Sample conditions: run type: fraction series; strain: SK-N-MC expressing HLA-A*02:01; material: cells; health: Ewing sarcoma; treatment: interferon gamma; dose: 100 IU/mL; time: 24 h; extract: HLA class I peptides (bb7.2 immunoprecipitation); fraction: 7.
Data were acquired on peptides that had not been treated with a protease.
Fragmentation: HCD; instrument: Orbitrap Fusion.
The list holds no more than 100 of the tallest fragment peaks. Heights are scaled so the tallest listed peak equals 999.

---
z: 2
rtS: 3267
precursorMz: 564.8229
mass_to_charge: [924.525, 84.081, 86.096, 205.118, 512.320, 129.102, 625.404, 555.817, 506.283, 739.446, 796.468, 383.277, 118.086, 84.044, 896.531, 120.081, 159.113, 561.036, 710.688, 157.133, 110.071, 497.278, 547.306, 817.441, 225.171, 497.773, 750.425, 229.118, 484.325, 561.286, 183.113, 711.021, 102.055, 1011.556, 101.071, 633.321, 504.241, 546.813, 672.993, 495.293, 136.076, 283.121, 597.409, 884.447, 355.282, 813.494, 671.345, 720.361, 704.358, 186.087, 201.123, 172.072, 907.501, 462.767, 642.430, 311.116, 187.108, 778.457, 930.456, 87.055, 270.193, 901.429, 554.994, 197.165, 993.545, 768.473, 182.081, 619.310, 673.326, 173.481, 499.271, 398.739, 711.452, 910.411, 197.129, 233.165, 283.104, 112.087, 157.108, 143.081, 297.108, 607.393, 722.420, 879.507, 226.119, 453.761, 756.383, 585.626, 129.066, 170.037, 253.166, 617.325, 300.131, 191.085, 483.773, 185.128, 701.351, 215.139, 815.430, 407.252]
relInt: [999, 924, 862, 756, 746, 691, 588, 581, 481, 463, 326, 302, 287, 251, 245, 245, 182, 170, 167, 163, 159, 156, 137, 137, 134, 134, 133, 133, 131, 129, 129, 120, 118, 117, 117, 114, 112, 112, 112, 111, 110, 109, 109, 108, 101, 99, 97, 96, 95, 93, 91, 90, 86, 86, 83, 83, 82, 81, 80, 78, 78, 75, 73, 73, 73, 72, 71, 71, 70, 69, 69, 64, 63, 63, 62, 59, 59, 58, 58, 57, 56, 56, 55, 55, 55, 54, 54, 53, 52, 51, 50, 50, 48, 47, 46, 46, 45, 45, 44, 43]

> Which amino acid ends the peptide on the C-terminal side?
V, that is, valine.

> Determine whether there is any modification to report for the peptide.
None.

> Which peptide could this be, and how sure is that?
1. RIIEINGQSV (almost certain)

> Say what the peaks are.
84.044	Imm-E-H2O
86.096	Imm-L/I
87.055	Imm-N
101.071	Imm-Q
102.055	Imm-E
112.087	Imm-R-NH3
118.086	y(1)+
172.072	NG internal
186.087	GQ internal
187.108	y(2)-H2O+
205.118	y(2)+
253.166	b(2)-NH3+
270.193	b(2)+
300.131	NGQ internal
355.282	a(3)+
383.277	b(3)+
398.739	b(7)++
453.761	b(8)-H2O++
462.767	b(8)++
484.325	a(4)+
495.293	b(4)-NH3+
497.278	b(9)-H2O++
497.773	b(9)-NH3++
504.241	y(5)+
506.283	b(9)++
512.320	b(4)+
555.817	precursor-H2O++
597.409	a(5)+
607.393	b(5)-H2O+
617.325	y(6)+
625.404	b(5)+
711.452	a(6)+
722.420	b(6)-NH3+
739.446	b(6)+
768.473	a(7)+
778.457	b(7)-H2O+
796.468	b(7)+
896.531	a(8)+
907.501	b(8)-NH3+
924.525	b(8)+
993.545	b(9)-H2O+
1011.556	b(9)+

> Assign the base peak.
Identity of m/z 924.525: b(8)+ - the first 8 residues (RIIEINGQ), charge 1+.

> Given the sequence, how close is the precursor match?
Error in ppm: +1.2 (calculated m/z 564.8222).

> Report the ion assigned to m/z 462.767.
The annotation at m/z 462.767 is b(8)++, which stands for the first 8 residues (RIIEINGQ), charge 2+.